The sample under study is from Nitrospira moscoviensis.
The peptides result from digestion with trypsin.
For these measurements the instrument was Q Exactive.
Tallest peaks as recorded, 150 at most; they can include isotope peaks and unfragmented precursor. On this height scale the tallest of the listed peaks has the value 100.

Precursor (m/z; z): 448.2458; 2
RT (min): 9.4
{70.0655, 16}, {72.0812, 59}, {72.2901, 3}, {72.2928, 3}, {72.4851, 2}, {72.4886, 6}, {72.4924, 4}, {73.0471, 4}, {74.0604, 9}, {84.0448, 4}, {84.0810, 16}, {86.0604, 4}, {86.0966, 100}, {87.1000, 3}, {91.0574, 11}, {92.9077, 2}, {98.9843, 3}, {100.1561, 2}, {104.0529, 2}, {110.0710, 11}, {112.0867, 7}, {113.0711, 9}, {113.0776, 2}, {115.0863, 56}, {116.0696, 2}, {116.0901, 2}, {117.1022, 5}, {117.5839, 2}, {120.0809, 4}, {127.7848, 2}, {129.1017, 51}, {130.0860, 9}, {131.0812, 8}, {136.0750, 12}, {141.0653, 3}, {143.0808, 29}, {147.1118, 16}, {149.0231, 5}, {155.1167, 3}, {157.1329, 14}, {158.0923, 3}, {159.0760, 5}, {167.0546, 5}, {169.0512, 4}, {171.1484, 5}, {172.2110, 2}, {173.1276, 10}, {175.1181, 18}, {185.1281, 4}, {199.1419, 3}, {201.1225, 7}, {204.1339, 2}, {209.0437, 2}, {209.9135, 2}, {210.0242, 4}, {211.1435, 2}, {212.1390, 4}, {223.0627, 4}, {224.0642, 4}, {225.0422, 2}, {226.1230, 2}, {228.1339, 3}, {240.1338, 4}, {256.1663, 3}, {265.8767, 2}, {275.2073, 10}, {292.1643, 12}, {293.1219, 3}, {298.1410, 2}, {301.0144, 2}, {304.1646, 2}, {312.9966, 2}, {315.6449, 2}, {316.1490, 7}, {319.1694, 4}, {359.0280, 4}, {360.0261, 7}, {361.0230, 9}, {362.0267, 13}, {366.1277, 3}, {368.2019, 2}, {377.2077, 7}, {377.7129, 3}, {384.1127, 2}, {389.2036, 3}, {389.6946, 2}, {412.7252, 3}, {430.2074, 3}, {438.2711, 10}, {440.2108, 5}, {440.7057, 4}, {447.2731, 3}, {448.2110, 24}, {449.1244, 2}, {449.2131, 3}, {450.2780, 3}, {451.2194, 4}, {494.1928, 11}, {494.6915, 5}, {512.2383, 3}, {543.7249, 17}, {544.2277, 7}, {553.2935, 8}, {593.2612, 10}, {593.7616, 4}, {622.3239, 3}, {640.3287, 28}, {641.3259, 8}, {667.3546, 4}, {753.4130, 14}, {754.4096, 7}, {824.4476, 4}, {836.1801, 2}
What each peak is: y1 (147.1118), y2 (275.2073), y3 (438.2711), y4 (553.2935), y5 (640.3287), y6 (753.4130), y6++ (377.2077), y7 (824.4476), y7++ (412.7252), b2 (143.0808), b3 (256.1663), y1-H2O (129.1017), y1-NH3 (130.0860), y5-H2O (622.3239), y6-H2O++ (368.2019), b5-H2O (440.2108), a2 (115.0863), internal LSD-H2O (298.1410), internal LSD (316.1490), internal SDY (366.1277), immonium K-NH3 (84.0810), immonium L/I (86.0966), immonium Y (136.0750), immonium L/I iso1 (87.1000), a2 iso1 (116.0901), y6++ iso1 (377.7129), y6 iso1 (754.4096)
Putative IDs: {"AALSDYKK": 0.99}
Mods: none
Theoretical neutral mass: 894.4811 Da
Precursor error: -4.5 ppm
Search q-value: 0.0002
Observed mass: 894.477 Da
Order taken from the database: none